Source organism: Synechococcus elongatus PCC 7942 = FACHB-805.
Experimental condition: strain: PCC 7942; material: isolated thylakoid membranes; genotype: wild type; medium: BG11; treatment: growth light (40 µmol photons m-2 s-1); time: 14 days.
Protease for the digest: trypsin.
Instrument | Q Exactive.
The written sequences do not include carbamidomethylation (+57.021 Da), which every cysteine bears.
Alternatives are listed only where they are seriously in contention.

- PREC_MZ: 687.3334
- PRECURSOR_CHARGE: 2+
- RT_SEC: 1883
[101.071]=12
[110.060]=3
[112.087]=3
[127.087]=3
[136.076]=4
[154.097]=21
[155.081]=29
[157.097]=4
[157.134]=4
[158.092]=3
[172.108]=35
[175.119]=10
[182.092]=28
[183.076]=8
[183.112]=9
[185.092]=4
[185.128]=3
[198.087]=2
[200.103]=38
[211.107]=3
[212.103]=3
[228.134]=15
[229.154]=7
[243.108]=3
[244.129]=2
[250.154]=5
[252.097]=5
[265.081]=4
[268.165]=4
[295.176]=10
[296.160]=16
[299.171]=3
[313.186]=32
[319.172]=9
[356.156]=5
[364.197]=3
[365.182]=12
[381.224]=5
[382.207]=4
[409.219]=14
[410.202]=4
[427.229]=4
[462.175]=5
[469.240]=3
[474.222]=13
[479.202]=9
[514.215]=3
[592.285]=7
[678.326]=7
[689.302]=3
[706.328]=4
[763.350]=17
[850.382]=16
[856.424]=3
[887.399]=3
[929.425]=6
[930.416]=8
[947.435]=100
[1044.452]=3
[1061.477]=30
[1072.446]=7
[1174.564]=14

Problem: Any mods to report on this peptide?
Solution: No.

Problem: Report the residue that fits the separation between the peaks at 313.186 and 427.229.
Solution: They sit 114.043 apart, and that matches asparagine (N) (residue mass 114.043).

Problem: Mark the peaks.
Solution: 175.119 = y1 +R, 319.172 = y3 +GS, 479.202 = y4 +C, 592.285 = y5 +L, 706.328 = y6 +N, 763.350 = y7 +G, 850.382 = y8 +S, 947.435 = y9 +P, 474.222 = y9 2+, 1061.477 = y10 +N, 1174.564 = y11 +L, 200.103 = b2 +QA, 313.186 = b3 +L, 427.229 = b4 +N, 158.092 = y1-NH3, 462.175 = y4-NH3, 689.302 = y6-NH3, 929.425 = y9-H2O, 930.416 = y9-NH3, 1044.452 = y10-NH3, 182.092 = b2-H2O, 183.076 = b2-NH3, 295.176 = b3-H2O, 296.160 = b3-NH3, 409.219 = b4-H2O, 410.202 = b4-NH3, 101.071 = a1, 172.108 = a2, 678.326 = p-H2O 2+, 157.097 = internal PS-CO, 157.134 = internal AL-CO, 185.092 = internal PS, 185.128 = internal AL, 212.103 = internal NP, 228.134 = internal LN, 299.171 = internal ALN, 356.156 = internal NPSG, 469.240 = internal PSGNL, 112.087 = Imm-R-NH3

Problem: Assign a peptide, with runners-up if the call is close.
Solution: QALNPSGNLCGSR
Posterior probability: 0.99
Other candidates: nothing close